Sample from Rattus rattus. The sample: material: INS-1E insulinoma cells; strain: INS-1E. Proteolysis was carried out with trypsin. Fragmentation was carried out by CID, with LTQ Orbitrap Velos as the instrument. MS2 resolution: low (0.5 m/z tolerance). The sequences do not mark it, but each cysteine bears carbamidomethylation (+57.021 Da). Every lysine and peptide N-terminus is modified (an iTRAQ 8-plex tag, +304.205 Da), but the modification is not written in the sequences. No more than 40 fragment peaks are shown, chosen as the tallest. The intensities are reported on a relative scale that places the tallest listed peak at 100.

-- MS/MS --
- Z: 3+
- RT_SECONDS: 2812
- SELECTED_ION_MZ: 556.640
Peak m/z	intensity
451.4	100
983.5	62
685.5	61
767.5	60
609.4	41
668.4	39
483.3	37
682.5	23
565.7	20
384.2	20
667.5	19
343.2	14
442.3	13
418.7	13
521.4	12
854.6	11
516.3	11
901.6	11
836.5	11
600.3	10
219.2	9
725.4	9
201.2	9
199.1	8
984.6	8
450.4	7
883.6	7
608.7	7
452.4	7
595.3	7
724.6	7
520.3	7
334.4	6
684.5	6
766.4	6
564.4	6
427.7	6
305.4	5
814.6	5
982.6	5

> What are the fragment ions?
343.2  y(3)^2
384.2  b(4)^2
418.7  b(5)-H2O^2
427.7  b(5)^2
442.3  y(5)-H2O^2
451.4  y(1)
452.4  y(1) 13C
483.3  b(6)-H2O^2
520.3  y(2)-H2O
521.4  b(2)
565.7  b(7)^2 or y(7)-H2O^2
600.3  b(8)-H2O^2
609.4  b(8)^2
667.5  y(3)-H2O
668.4  b(3)
685.5  y(3)
767.5  b(4)
814.6  y(4)
836.5  b(5)-H2O
854.6  b(5)
883.6  y(5)-H2O
901.6  y(5)
982.6  y(6)-H2O
983.5  b(6)
984.6  b(6) 13C

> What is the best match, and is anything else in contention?
SEFVSEFSK, probability 99%

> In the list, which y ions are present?
y1, y3, y4 and y5.

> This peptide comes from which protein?
Nesprin-2 (Syne2, A0A8I5ZNW6, Rattus norvegicus), residues 5666 to 5674.

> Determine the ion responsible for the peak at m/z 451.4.
Peak at m/z 451.4, assigned y(1): the last residue (K), charge 1+.

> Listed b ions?
b2, b3, b4, b5, b6 and b8.